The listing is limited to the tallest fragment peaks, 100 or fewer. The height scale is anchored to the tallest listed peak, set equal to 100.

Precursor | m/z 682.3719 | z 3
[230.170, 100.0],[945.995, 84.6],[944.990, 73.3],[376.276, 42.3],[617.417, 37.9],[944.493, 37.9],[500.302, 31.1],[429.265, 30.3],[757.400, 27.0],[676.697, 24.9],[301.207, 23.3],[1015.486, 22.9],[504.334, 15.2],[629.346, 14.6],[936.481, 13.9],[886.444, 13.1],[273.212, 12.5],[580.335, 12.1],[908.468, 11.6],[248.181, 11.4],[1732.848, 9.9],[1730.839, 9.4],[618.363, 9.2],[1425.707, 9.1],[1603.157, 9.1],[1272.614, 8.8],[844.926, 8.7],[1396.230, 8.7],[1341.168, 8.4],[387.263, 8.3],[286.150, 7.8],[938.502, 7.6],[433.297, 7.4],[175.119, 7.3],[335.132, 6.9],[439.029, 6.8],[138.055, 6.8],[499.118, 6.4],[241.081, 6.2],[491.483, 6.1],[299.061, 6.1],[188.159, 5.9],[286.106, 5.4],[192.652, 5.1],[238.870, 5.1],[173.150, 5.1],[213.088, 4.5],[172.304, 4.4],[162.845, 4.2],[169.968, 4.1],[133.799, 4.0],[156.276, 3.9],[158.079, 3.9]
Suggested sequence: (tmt)-AQAEQEEQERLQK(tmt) (almost certain, 99%)
Modifications: a TMT 6/10/11-plex tag on the N-terminus and a TMT 6/10/11-plex tag on K13; Elemental formula: C80[13C]8H147N23[15N]2O30; Monoisotopic mass: 2044.0955 Da; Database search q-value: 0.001; Protein match: MAP7 domain-containing protein 1 (MAP7D1, Q3KQU3); Organism: Homo sapiens; Neutral mass: 2044.094 Da
Fragment ions: {"whole tag": 230.170, "y1": 376.276, "y3": 617.417, "b3": 500.302, "b2": 429.265, "b5": 757.400, "precursor-NH3³⁺": 676.697, "b1": 301.207, "b7": 1015.486, "y2": 504.334, "b4": 629.346, "b6": 886.444, "a1": 273.212, "y7²⁺": 580.335, "y4²⁺": 387.263}

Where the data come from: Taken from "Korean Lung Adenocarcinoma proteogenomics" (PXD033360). The sample was prepared from Homo sapiens. Experimental condition: material: lung tissue; clinical group: never-smoker lung adenocarcinoma without EGFR or ALK alteration; extract: tryptic peptides, high-pH reversed-phase fraction, global proteome; fraction: 14. The sample was digested using trypsin. Mass spectrometer: Q Exactive. Fragmentation method: HCD.